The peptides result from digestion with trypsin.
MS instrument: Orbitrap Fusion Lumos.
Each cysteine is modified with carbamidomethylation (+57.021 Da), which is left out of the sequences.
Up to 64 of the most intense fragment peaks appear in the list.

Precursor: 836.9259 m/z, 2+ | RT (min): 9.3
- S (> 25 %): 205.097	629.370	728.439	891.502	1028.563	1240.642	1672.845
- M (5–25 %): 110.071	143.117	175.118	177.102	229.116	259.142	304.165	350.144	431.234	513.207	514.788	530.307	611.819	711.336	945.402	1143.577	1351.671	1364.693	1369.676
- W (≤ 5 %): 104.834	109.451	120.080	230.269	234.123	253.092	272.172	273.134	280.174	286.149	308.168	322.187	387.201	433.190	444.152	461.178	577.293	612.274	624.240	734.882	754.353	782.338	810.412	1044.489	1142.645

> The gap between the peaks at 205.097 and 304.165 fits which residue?
Peak-to-peak difference 99.068; matches valine (V), residue mass 99.068.

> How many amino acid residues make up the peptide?
Residue count: 15.

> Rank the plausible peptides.
GFVEPDHYVVVGAQR
Probability correct: 0.99
Other possibilities: -

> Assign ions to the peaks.
1240.642 = y11; 1672.845 = p; 891.502 = y8; 728.439 = y7; 1028.563 = y9; 629.370 = y6; 205.097 = b2; 304.165 = b3; 1351.671 = y12-H2O; 177.102 = a2; 530.307 = y5; 431.234 = y4; 514.788 = y9(2+); 1369.676 = y12; 110.071 = H immonium; 1143.577 = y10; 350.144 = internal PDH; 175.118 = y1; 611.819 = y11-H2O(2+); 229.116 = internal VE; 945.402 = b8; 513.207 = internal PDHY; 734.882 = y13(2+); 782.338 = b7; 612.274 = internal PDHYV; 1044.489 = b9; 754.353 = a7; 120.080 = F immonium; 286.149 = y2-NH3; 253.092 = internal DH

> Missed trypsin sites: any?
There are none.